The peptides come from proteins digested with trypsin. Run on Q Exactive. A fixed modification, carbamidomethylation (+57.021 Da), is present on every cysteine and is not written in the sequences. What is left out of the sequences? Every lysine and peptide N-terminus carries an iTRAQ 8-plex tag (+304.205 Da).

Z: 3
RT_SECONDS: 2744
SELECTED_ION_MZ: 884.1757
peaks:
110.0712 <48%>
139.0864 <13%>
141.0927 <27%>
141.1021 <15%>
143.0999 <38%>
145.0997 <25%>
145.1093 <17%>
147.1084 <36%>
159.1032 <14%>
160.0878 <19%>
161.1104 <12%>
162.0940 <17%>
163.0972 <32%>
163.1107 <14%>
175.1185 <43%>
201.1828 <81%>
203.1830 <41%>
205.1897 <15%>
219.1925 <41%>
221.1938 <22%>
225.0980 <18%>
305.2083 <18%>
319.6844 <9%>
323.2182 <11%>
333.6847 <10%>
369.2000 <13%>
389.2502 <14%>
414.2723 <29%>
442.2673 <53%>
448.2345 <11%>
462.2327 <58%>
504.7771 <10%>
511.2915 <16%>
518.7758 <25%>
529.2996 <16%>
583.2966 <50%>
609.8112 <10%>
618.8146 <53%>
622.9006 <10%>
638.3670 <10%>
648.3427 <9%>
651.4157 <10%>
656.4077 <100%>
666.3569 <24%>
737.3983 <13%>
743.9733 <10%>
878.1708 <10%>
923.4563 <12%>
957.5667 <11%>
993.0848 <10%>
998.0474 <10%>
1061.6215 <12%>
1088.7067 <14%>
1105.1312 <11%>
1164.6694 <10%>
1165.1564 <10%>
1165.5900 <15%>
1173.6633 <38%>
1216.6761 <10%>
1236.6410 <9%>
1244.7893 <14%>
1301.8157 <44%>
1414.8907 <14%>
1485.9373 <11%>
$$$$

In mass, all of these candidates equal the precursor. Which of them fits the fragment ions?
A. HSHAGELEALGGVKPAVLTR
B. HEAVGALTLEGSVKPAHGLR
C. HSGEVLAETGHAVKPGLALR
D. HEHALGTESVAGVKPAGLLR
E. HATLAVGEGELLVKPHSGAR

Option A.

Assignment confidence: 99%
Assigned peaks: 656.41 is y6 | 462.23 is b6^2+ | 442.27 is b1 | 618.81 is b9^2+ | 583.30 is b8^2+ | 110.07 is immonium H | 1301.82 is y10 | 175.12 is y1 | 414.27 is a1 | 518.78 is b7^2+ | 666.36 is b3 | 225.10 is int. SH | 511.29 is b2-H2O | 529.30 is b2 | 1165.59 is b8 | 1088.71 is y7 | 1414.89 is y11 | 389.25 is y3 | 1244.79 is y9 | 737.40 is b4 | 369.20 is b4^2+ | 923.46 is b6 | 1061.62 is y18^2+ | 1485.94 is y12 | 957.57 is y16^2+ | 1105.13 is y19^2+ | 993.08 is y17^2+ | 998.05 is b14^2+ | 651.42 is y10^2+ | 609.81 is b9-H2O^2+ | 638.37 is a3 | 333.68 is b3^2+ | 878.17 is parent-H2O^3+ | 622.90 is y9^2+ | 1236.64 is b9 | 648.34 is b3-H2O